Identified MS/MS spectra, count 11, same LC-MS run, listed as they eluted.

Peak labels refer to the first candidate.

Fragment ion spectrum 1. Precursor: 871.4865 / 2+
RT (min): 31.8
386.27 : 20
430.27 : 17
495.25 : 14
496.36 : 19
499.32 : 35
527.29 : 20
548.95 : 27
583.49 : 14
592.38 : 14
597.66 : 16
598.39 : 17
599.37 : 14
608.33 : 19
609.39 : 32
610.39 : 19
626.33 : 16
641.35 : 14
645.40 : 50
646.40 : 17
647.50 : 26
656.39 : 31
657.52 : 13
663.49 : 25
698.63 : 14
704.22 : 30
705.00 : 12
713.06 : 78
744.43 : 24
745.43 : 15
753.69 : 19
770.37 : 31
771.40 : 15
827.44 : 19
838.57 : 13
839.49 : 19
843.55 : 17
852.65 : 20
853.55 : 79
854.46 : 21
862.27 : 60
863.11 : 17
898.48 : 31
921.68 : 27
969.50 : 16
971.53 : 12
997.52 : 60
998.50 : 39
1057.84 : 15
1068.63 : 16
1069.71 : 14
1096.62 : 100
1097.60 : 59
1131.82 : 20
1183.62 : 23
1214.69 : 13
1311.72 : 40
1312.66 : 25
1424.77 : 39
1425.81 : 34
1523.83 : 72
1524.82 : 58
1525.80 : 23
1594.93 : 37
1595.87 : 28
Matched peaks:
mz,ion
430.27,y4
645.40,y6 +SQ
744.43,y7 +V
843.55,y8 +V
971.53,y9 +Q
1214.69,y11 +NE
608.33,y11(2+)
527.29,b4
641.35,b5 +N
770.37,b6 +E
898.48,b7 +Q
997.52,b8 +V
1096.62,b9 +V
548.95,b9(2+)
1183.62,b10 +S
592.38,b10(2+)
1311.72,b11 +Q
656.39,b11(2+)
1424.77,b12 +L
713.06,b12(2+)
1523.83,b13 +V
1594.93,b14 +A
663.49,y12-18(2+)
969.50,a8
1068.63,a9
499.32,a4 or b8(2+)
862.27,p-18(2+)
646.40,y6 isotope
745.43,y7 isotope
771.40,b6 isotope
998.50,b8 isotope
1097.60,b9 isotope
1312.66,b11 isotope
1425.81,b12 isotope
1524.82,b13 isotope
1595.87,b14 isotope
Best candidate: LRQENEQVVSQLVAK selected as M+1
Estimated confidence: confident, 99%
Mods: none; Calculated monoisotopic mass: 1739.9530 Da; Bonds covered: 11 of 14; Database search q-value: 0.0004; Species: Chlamydomonas reinhardtii; Order not fixed by the main ion series: L1-E4

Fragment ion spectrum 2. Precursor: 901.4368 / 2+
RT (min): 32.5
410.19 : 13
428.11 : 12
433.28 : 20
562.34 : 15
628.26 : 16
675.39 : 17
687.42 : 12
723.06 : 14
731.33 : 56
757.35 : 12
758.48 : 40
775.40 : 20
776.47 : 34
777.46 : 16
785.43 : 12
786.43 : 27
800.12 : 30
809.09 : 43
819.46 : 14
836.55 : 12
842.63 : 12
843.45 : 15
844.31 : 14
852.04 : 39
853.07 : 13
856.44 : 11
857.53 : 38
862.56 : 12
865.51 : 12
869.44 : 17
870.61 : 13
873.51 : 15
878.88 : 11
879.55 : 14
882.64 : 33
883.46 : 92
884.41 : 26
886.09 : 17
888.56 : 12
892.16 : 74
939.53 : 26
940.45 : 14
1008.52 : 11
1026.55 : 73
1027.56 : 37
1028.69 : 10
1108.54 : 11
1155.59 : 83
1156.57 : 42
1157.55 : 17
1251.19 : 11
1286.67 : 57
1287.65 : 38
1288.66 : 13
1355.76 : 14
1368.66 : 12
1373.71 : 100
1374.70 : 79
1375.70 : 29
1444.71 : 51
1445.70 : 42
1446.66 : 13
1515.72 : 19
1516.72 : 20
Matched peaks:
mz,ion
433.28,y4
562.34,y5 +E
675.39,y6 +L
776.47,y7 +T
939.53,y8 +Y
1026.55,y9 +S
1155.59,y10 +E
1286.67,y11 +M
1373.71,y12 +S
687.42,y12(2+)
1444.71,y13 +A
723.06,y13(2+)
1515.72,y14 +A
809.09,y15(2+) +T
857.53,y16(2+) +P
428.11,b5
775.40,b8 +SME
1368.66,b13
1008.52,y9-18
410.19,b5-18
628.26,b7-18
757.35,b8-18
1108.54,b11-18
758.48,y14(2+) or y7-18
892.16,p-18(2+)
777.46,y7 isotope
940.45,y8 isotope
1027.56,y9 isotope
1156.57,y10 isotope
1287.65,y11 isotope
1374.70,y12 isotope
1445.70,y13 isotope
1516.72,y14 isotope
Best candidate: SPTAASMESYTLEGTKK selected as M+1
Estimated confidence: confident, 99%
Mods: none; Calculated monoisotopic mass: 1799.8611 Da; Bonds covered: 13 of 16; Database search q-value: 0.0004; Species: Chlamydomonas reinhardtii; Order not fixed by the main ion series: G14-K17

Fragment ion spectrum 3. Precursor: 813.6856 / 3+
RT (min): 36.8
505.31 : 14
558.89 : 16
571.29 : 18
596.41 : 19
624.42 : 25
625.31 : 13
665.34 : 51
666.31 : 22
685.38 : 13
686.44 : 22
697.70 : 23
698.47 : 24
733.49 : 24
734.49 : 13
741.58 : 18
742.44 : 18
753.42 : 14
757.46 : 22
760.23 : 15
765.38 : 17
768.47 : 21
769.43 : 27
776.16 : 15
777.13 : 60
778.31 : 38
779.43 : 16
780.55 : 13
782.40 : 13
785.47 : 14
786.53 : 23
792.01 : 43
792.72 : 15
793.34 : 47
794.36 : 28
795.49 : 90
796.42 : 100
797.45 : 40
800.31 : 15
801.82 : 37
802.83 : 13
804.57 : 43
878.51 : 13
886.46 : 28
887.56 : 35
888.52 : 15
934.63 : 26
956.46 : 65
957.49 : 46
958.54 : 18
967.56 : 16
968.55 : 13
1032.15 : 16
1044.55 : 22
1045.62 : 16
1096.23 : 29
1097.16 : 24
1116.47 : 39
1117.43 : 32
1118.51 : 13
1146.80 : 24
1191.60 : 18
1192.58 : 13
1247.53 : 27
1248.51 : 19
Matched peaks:
mz,ion
505.31,y4
665.34,y5 +C(cam)
793.34,y6 +Q
956.46,y7 +Y
1116.47,y8 +C(cam)
558.89,y8(2+)
1247.53,y9 +M
624.42,y9(2+)
697.70,y10(2+) +M(ox)
777.13,y12(2+) +SA
934.63,y15(2+) +DAE
571.29,b5
686.44,b6 +D
757.46,b7 +A
886.46,b8 +E
1044.55,b10 +SA
1191.60,b11 +M(ox)
596.41,b11(2+)
887.56,b15(2+)
967.56,b16(2+) +C(cam)
1032.15,b17(2+) +E
1096.23,b18(2+) +Q
878.51,b15-18(2+)
666.31,y5 isotope
794.36,y6 isotope
957.49,y7 isotope
1045.62,b10 isotope
1117.43,y8 isotope
1192.58,b11 isotope
1248.51,y9 isotope
Best candidate: SKELLDAESAM(ox)MC(cam)YQC(cam)EQTK selected as M+1
Estimated confidence: confident, 98%
Mods: oxidation on M11, carbamidomethylation on C13 and carbamidomethylation on C16; Calculated monoisotopic mass: 2437.0270 Da; Bonds covered: 13 of 19; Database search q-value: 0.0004; Order not fixed by the main ion series: S1-L5, S9-A10, T19-K20

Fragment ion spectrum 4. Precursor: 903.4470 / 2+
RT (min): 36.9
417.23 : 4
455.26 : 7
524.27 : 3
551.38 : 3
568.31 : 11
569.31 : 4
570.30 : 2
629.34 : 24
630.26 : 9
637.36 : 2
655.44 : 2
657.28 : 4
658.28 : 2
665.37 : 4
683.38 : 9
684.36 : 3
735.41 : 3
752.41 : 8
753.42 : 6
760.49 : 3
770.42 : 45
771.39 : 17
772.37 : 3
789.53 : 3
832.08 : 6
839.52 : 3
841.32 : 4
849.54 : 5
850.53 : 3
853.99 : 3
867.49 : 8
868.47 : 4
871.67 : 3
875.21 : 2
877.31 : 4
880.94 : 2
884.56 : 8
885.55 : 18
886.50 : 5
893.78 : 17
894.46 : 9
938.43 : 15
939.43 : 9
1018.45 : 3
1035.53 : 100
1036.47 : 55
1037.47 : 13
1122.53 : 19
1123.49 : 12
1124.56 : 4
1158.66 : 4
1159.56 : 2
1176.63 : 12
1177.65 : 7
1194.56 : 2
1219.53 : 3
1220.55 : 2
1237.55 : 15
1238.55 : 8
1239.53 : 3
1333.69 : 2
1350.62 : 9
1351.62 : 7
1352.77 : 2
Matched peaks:
mz,ion
417.23,y4
629.34,y6 +PD
841.32,y8 +PD
938.43,y9 +P
1035.53,y10 +P
1122.53,y11 +S
1237.55,y12 +D
1350.62,y13 +L
832.08,y16(2+) +QAL
455.26,b5
568.31,b6 +L
683.38,b7 +D
770.42,b8 +S
867.49,b9 +P
1176.63,b12 +PPD
1018.45,y10-17
1219.53,y12-18
1333.69,y13-17
551.38,b6-17
665.37,b7-18
752.41,b8-18
849.54,b9-18
1158.66,b12-18
655.44,a7
893.78,p-18(2+)
569.31,b6 isotope
630.26,y6 isotope
684.36,b7 isotope
771.39,b8 isotope
868.47,b9 isotope
939.43,y9 isotope
1036.47,y10 isotope
1123.49,y11 isotope
1177.65,b12 isotope
1238.55,y12 isotope
1351.62,y13 isotope
Best candidate: AAQALLDSPPPDPDAGNR selected as M+1
Estimated confidence: confident, 99%
Mods: none; Calculated monoisotopic mass: 1803.8751 Da; Bonds covered: 9 of 17; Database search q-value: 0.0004; Order not fixed by the main ion series: Q3-L5, P11-D12, P13-D14, A15-R18

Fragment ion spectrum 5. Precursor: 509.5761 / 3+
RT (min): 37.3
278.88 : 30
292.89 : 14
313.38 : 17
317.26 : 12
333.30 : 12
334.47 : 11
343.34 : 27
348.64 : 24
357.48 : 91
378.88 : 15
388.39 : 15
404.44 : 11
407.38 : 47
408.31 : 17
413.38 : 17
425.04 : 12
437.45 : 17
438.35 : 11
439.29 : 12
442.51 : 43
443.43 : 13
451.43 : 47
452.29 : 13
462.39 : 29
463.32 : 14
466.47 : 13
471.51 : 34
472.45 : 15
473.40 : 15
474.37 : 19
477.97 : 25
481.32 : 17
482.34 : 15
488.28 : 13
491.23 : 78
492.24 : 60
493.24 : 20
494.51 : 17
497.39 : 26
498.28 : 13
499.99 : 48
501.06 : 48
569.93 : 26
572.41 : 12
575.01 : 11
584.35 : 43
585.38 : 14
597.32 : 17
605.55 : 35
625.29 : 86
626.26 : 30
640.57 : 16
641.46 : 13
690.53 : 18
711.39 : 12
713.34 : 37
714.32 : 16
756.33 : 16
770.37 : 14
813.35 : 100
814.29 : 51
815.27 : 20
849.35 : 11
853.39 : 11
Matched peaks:
mz,ion
333.30,y2 +WK
462.39,y3 +E
625.29,y4 +Y
756.33,y5 +M
378.88,y5(2+)
813.35,y6 +G
407.38,y6(2+)
471.51,y7(2+) +E
584.35,b5
292.89,b5(2+)
713.34,b6 +E
357.48,b6(2+)
770.37,b7 +G
451.43,b8(2+) +M
597.32,b10(2+) +YE
690.53,b11(2+) +W
626.26,y4 isotope
714.32,b6 isotope
814.29,y6 isotope
Best candidate: ARENLEGMYEWK selected as M+1
Estimated confidence: confident, 99%
Mods: none; Calculated monoisotopic mass: 1524.7031 Da; Bonds covered: 7 of 11; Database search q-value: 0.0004; Species: Chlamydomonas reinhardtii; Order not fixed by the main ion series: A1-L5

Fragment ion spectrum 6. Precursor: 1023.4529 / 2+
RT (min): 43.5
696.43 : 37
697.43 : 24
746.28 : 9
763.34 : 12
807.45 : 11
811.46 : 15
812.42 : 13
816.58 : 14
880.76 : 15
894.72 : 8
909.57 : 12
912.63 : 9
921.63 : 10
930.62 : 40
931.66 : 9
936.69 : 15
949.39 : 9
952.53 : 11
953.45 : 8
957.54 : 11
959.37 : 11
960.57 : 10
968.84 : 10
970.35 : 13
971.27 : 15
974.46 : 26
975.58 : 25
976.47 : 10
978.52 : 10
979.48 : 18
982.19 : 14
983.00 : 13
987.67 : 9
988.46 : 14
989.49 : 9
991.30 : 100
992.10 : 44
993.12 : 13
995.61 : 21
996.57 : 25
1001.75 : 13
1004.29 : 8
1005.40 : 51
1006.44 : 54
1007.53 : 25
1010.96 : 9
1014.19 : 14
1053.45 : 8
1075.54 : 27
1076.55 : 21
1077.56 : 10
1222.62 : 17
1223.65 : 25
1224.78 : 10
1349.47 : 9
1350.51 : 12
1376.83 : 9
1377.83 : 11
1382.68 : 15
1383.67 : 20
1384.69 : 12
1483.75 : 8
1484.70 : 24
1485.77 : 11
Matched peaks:
mz,ion
696.43,y6
811.46,y7 +D
974.46,y8 +Y
1075.54,y9 +T
1222.62,y10 +F
1382.68,y11 +C(cam)
1483.75,y12 +T
987.67,y16(2+)
970.35,b8
1349.47,b11 +TYD
1053.45,b9-18
1014.19,p-18(2+)
1076.55,y9 isotope
Best candidate: ADVEM(ox)TC(cam)FTYDGIEHIK selected as M+1
Estimated confidence: confident, 99%
Mods: oxidation on M5 and carbamidomethylation on C7; Calculated monoisotopic mass: 2043.8918 Da; Bonds covered: 8 of 16; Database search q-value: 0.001; Species: Chlamydomonas reinhardtii; Order not fixed by the main ion series: D2-M5, G12-K17

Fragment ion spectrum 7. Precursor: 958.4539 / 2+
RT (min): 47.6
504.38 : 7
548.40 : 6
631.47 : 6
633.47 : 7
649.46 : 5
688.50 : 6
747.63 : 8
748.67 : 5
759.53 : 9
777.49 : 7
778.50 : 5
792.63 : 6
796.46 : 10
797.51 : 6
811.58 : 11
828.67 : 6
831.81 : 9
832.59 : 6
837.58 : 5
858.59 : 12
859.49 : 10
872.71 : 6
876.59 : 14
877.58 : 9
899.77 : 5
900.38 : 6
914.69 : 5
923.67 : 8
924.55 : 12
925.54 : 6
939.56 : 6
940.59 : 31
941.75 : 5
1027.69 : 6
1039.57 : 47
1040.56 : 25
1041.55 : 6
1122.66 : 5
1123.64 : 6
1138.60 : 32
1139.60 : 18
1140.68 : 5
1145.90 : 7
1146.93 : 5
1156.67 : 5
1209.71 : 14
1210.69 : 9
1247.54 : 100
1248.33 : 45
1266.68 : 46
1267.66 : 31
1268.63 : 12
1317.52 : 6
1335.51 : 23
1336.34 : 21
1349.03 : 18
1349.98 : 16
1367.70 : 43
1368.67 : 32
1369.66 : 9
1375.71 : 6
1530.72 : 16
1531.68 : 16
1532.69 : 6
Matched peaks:
mz,ion
504.38,y4
633.47,y5 +E
796.46,y6 +Y
924.55,y7 +Q
1039.57,y8 +D
1138.60,y9 +V
1209.71,y10 +A
1266.68,y11 +G
1367.70,y12 +T
1530.72,y13 +Y
548.40,b5
649.46,b6 +T
777.49,b8 +GA
876.59,b9 +V
631.47,b6-18
688.50,b7-18
759.53,b8-18
858.59,b9-18
797.51,y6 isotope
877.58,b9 isotope
925.54,y7 isotope
1040.56,y8 isotope
1139.60,y9 isotope
1210.69,y10 isotope
1267.66,y11 isotope
1368.67,y12 isotope
1531.68,y13 isotope
Best candidate: LEAAYTGAVDQYEDLEK selected as M+1
Estimated confidence: confident, 99%
Mods: none; Calculated monoisotopic mass: 1913.8895 Da; Bonds covered: 10 of 16; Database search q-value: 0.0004; Species: Chlamydomonas reinhardtii; Order not fixed by the main ion series: L1-A4, D14-K17

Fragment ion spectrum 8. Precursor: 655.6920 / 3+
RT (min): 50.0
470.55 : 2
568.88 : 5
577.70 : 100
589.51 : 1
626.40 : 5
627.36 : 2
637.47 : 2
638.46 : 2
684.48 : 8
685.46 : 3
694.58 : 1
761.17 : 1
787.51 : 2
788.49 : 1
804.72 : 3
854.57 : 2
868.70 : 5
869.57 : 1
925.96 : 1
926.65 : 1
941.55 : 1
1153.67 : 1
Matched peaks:
mz,ion
577.70,y5
787.51,y7 +PI
626.40,y11(2+)
804.72,y15(2+)
868.70,y17(2+) +GA
788.49,y7 isotope
Best candidate: IDGASGVLHVEVPIPAYAR selected as M+1
Estimated confidence: probable, 90%
Mods: none; Calculated monoisotopic mass: 1963.0527 Da; Bonds covered: 5 of 18; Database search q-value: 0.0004; Species: Chlamydomonas reinhardtii; Order not fixed by the main ion series: I1-D2, G3-A4, S5-L8, H9-V12, P13-I14, P15-R19

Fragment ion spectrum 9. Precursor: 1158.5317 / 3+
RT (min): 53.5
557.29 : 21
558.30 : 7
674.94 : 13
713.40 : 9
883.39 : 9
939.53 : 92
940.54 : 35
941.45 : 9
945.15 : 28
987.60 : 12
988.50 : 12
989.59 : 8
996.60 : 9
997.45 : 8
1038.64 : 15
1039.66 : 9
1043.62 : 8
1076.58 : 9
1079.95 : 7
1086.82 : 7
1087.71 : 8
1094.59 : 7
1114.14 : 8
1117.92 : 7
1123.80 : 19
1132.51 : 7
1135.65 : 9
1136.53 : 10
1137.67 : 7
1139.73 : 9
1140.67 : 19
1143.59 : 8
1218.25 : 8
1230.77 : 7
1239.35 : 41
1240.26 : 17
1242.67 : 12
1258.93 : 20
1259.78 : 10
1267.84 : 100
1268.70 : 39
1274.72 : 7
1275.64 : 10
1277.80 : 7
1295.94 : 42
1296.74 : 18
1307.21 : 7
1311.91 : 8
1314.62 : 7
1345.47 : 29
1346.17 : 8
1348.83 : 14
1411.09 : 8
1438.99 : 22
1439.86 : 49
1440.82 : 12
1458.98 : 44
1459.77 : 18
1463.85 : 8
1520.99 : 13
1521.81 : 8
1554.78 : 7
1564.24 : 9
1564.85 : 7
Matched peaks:
mz,ion
557.29,y5
713.40,y7 +GV
939.53,y9 +PE
1038.64,y10 +V
1348.83,y13 +PVN
674.94,y13(2+)
1463.85,y14 +D
1079.95,y21(2+)
1123.80,y22(2+) +S
1239.35,y24(2+) +C(cam)A
1295.94,y25(2+) +L
1345.47,y26(2+) +V
1411.09,y27(2+) +M
1520.99,y29(2+) +YG
1564.24,y30(2+) +S
883.39,b8
996.60,b9 +L
1314.62,b12 +C(cam)AS
1218.25,b23(2+)
1267.84,b24(2+) +V
1458.98,b28(2+)
1135.65,y11-17
1307.21,b25-18(2+)
558.30,y5 isotope
940.54,y9 isotope
1039.66,y10 isotope
Best candidate: DVMSYGMVLC(cam)ASDDAHGTVDPVNVPEGVPVGER selected as M+1
Estimated confidence: probable, 90%
Mods: carbamidomethylation on C10; Calculated monoisotopic mass: 3471.5745 Da; Bonds covered: 14 of 32; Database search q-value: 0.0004; Species: Chlamydomonas reinhardtii; Order not fixed by the main ion series: D1-M3, Y5-G6, C10-A11, D13-V19, P21-N23, P25-E26, G27-V28, P29-R33

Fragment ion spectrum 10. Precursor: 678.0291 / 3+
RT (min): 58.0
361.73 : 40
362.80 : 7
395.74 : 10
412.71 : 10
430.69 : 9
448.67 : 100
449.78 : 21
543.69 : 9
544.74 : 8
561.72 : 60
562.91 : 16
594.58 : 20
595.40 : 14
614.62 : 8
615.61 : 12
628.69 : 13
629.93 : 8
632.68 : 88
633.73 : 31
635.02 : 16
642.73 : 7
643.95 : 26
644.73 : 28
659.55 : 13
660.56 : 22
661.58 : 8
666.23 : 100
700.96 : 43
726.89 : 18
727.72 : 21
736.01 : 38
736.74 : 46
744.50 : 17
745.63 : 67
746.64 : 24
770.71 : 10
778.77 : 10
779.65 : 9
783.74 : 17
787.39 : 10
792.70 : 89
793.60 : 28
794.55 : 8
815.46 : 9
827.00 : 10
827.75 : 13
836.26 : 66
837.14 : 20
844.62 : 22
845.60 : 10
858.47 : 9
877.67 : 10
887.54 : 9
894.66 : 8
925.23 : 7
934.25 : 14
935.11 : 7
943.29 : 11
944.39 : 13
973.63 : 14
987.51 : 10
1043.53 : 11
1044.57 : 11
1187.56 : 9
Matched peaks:
mz,ion
361.73,y3 +TLK
448.67,y4 +S
561.72,y5 +L
632.68,y6 +A
745.63,y7 +L
894.66,y17(2+)
594.58,b11(2+)
643.95,b12(2+) +V
736.01,b14(2+) +LA
792.70,b15(2+) +L
836.26,b16(2+) +S
943.29,b18(2+) +TL
543.69,y5-18
615.61,y6-17
770.71,b7-17
783.74,b15-18(2+)
362.80,y3 isotope
449.78,y4 isotope
562.91,y5 isotope
633.73,y6 isotope
746.64,y7 isotope
Best candidate: DKPDMSLAEAEVLALSTLK selected as M+1
Estimated confidence: confident, 99%
Mods: none; Calculated monoisotopic mass: 2030.0606 Da; Bonds covered: 8 of 18; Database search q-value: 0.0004; Species: Chlamydomonas reinhardtii; Order not fixed by the main ion series: D1-K2, P3-E11, T17-L18

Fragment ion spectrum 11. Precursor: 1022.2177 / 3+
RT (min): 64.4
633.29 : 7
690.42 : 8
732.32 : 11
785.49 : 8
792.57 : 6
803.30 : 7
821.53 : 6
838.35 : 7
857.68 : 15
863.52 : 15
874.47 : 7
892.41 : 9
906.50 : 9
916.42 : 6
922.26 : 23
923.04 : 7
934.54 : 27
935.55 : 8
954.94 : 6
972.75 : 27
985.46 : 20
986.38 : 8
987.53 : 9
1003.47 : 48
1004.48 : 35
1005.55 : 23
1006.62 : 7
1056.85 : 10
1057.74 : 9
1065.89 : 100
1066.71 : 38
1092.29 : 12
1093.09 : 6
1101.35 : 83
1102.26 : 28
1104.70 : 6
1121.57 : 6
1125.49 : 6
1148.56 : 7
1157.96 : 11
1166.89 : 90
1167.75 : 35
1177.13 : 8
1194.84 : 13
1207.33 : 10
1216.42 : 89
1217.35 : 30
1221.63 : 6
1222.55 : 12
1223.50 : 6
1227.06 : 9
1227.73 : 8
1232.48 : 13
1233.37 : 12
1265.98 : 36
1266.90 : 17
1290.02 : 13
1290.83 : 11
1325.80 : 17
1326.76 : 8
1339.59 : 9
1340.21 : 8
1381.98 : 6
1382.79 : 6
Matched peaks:
mz,ion
785.49,y7
1148.56,y10 +LHL
857.68,y15(2+)
922.26,y16(2+) +E
972.75,y17(2+) +T
1065.89,y19(2+) +AD
1101.35,y20(2+) +A
1166.89,y21(2+) +M
1216.42,y22(2+) +V
1265.98,y23(2+) +V
1339.59,y24(2+) +F
633.29,b6
732.32,b7 +V
863.52,b8 +M
934.54,b9 +A
1221.63,b12 +ADT
1207.33,y22-18(2+)
916.42,b9-18
987.53,b10-18
906.50,a9
935.55,b9 isotope
Best candidate: GISEFVVMAADTEPIEILLHLPLLAEDK selected as M+1
Estimated confidence: probable, 90%
Mods: none; Calculated monoisotopic mass: 3062.6250 Da; Bonds covered: 11 of 27; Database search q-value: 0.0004; Species: Chlamydomonas reinhardtii; Order not fixed by the main ion series: G1-E4, A10-D11, P14-L18, L19-L21, P22-K28

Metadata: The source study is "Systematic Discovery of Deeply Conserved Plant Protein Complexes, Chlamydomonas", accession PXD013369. The biological material was derived from Chlamydomonas reinhardtii. Co-fractionation mass spectrometry (CF-MS) of Chlamydomonas reinhardtii native protein extracts, used to find conserved plant protein complexes. Whole-organism extract of strain UTEX 90 was separated by size exclusion and by ion exchange chromatography. An attempted nuclear extract of the cell-wall-less strain UTEX 2337 was separated by size exclusion. Each fraction was analysed by LC-MS/MS. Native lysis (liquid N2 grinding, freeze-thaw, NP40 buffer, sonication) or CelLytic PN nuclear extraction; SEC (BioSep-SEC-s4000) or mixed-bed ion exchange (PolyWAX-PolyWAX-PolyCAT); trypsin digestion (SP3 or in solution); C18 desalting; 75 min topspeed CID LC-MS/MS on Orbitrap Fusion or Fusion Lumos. Recorded for this sample: run type: fraction series; material: whole cells; fraction: 50. Digestion protease: trypsin. Tandem mass spectra were obtained by CID. Fragments were measured at unit resolution, so match them within 0.5 m/z.